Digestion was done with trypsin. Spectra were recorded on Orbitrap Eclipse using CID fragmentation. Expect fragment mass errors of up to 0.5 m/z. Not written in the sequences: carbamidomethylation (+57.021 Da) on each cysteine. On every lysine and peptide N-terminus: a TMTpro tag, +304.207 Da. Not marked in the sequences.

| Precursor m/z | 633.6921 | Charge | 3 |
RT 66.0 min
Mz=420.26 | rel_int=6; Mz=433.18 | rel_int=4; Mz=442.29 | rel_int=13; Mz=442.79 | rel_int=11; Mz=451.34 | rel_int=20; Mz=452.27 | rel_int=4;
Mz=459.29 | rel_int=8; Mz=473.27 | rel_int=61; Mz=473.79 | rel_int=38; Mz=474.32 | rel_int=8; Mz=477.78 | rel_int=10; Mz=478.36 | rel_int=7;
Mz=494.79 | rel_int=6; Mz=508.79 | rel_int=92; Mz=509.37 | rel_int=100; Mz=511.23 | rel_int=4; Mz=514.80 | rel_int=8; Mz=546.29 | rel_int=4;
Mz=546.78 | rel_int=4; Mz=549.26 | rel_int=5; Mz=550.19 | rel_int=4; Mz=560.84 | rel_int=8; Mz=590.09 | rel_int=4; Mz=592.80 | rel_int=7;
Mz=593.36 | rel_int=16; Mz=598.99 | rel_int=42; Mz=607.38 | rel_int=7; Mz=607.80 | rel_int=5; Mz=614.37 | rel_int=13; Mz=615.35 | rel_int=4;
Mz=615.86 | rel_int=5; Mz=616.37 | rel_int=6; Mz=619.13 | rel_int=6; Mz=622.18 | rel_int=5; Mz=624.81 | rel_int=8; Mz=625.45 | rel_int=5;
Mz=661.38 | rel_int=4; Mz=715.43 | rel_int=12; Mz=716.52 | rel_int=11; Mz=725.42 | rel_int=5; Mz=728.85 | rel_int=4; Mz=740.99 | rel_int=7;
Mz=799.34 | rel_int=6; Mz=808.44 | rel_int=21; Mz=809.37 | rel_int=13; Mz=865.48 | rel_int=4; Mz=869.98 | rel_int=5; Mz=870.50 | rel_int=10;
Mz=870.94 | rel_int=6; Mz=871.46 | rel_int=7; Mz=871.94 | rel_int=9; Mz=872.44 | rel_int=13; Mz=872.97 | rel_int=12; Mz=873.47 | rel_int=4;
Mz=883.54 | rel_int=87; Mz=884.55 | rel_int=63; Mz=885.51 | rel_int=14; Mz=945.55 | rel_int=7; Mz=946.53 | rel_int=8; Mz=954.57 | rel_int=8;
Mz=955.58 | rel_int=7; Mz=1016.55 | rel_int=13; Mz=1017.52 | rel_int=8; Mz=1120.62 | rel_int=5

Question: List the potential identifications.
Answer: DIGAFHAPATYK, probability 0.99

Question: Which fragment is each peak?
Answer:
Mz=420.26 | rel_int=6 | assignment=b(1); Mz=433.18 | rel_int=4 | assignment=unassigned; Mz=442.29 | rel_int=13 | assignment=y(5) 2+; Mz=442.79 | rel_int=11 | assignment=unassigned; Mz=451.34 | rel_int=20 | assignment=y(1); Mz=452.27 | rel_int=4 | assignment=y(1) 13C;
Mz=459.29 | rel_int=8 | assignment=unassigned; Mz=473.27 | rel_int=61 | assignment=b(6) 2+; Mz=473.79 | rel_int=38 | assignment=unassigned; Mz=474.32 | rel_int=8 | assignment=unassigned; Mz=477.78 | rel_int=10 | assignment=y(6) 2+; Mz=478.36 | rel_int=7 | assignment=unassigned;
Mz=494.79 | rel_int=6 | assignment=unassigned; Mz=508.79 | rel_int=92 | assignment=b(7) 2+; Mz=509.37 | rel_int=100 | assignment=unassigned; Mz=511.23 | rel_int=4 | assignment=unassigned; Mz=514.80 | rel_int=8 | assignment=unassigned; Mz=546.29 | rel_int=4 | assignment=y(7) 2+;
Mz=546.78 | rel_int=4 | assignment=unassigned; Mz=549.26 | rel_int=5 | assignment=unassigned; Mz=550.19 | rel_int=4 | assignment=unassigned; Mz=560.84 | rel_int=8 | assignment=unassigned; Mz=590.09 | rel_int=4 | assignment=unassigned; Mz=592.80 | rel_int=7 | assignment=b(9) 2+;
Mz=593.36 | rel_int=16 | assignment=unassigned; Mz=598.99 | rel_int=42 | assignment=unassigned; Mz=607.38 | rel_int=7 | assignment=unassigned; Mz=607.80 | rel_int=5 | assignment=unassigned; Mz=614.37 | rel_int=13 | assignment=y(2); Mz=615.35 | rel_int=4 | assignment=y(2) 13C;
Mz=615.86 | rel_int=5 | assignment=unassigned; Mz=616.37 | rel_int=6 | assignment=unassigned; Mz=619.13 | rel_int=6 | assignment=unassigned; Mz=622.18 | rel_int=5 | assignment=unassigned; Mz=624.81 | rel_int=8 | assignment=unassigned; Mz=625.45 | rel_int=5 | assignment=unassigned;
Mz=661.38 | rel_int=4 | assignment=b(4); Mz=715.43 | rel_int=12 | assignment=y(3); Mz=716.52 | rel_int=11 | assignment=unassigned; Mz=725.42 | rel_int=5 | assignment=unassigned; Mz=728.85 | rel_int=4 | assignment=unassigned; Mz=740.99 | rel_int=7 | assignment=unassigned;
Mz=799.34 | rel_int=6 | assignment=unassigned; Mz=808.44 | rel_int=21 | assignment=b(5); Mz=809.37 | rel_int=13 | assignment=b(5) 13C; Mz=865.48 | rel_int=4 | assignment=y(5)-H2O; Mz=869.98 | rel_int=5 | assignment=unassigned; Mz=870.50 | rel_int=10 | assignment=unassigned;
Mz=870.94 | rel_int=6 | assignment=unassigned; Mz=871.46 | rel_int=7 | assignment=unassigned; Mz=871.94 | rel_int=9 | assignment=unassigned; Mz=872.44 | rel_int=13 | assignment=unassigned; Mz=872.97 | rel_int=12 | assignment=unassigned; Mz=873.47 | rel_int=4 | assignment=unassigned;
Mz=883.54 | rel_int=87 | assignment=y(5); Mz=884.55 | rel_int=63 | assignment=y(5) 13C; Mz=885.51 | rel_int=14 | assignment=unassigned; Mz=945.55 | rel_int=7 | assignment=b(6); Mz=946.53 | rel_int=8 | assignment=unassigned; Mz=954.57 | rel_int=8 | assignment=y(6);
Mz=955.58 | rel_int=7 | assignment=unassigned; Mz=1016.55 | rel_int=13 | assignment=b(7); Mz=1017.52 | rel_int=8 | assignment=b(7) 13C; Mz=1120.62 | rel_int=5 | assignment=unassigned

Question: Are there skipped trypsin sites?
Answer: Missed sites: 0.